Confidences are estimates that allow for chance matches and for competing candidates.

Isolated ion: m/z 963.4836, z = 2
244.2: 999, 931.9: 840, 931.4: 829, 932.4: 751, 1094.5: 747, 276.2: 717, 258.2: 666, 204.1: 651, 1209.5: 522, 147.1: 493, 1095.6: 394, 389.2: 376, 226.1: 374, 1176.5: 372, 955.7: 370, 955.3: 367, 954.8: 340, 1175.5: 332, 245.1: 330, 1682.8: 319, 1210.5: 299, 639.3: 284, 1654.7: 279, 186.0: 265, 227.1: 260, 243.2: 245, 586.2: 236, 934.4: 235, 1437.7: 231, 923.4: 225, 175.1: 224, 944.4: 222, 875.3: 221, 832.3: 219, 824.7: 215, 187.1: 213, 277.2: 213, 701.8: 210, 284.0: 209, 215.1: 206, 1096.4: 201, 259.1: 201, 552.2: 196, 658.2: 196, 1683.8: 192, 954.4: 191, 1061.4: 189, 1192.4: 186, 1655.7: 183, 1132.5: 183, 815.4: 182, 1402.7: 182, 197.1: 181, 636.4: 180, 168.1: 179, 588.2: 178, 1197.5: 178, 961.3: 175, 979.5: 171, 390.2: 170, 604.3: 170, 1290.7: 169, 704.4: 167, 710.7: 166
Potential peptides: {"ITM(ox)QNLN(deam)DRLASYLEK": "99%"}
Mods: oxidation on M3 and deamidation on N7
Theoretical neutral mass: 1924.9564 Da
Mass error: -2.0 ppm
Share of listed intensity explained: 32%
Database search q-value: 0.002
Protein: Keratin, type I cytoskeletal 13 (KRT13, P13646)
Residues: 106-121
Taxon: Homo sapiens
Precursor neutral mass: 1924.953 Da
Fragment assignments: 147.1 -> y1; 197.1 -> b2-H2O; 215.1 -> b2; 276.2 -> y2; 389.2 -> y3; 552.2 -> y4; 586.2 -> b5-H2O; 604.3 -> b5; 639.3 -> y5; 815.4 -> b7-NH3; 832.3 -> b7; 954.8 -> precursor-H2O++; 955.3 -> precursor-NH3++; 979.5 -> y8; 1094.5 -> y9; 1095.6 -> y9 13C; 1192.4 -> y10-NH3; 1209.5 -> y10; 1210.5 -> y10 13C

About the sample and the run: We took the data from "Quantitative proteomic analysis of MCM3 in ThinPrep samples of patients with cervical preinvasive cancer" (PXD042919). The sample analysed here came from Homo sapiens. The proteins underwent trypsin digestion. Low-resolution MS/MS; allow 0.5 m/z on fragment masses.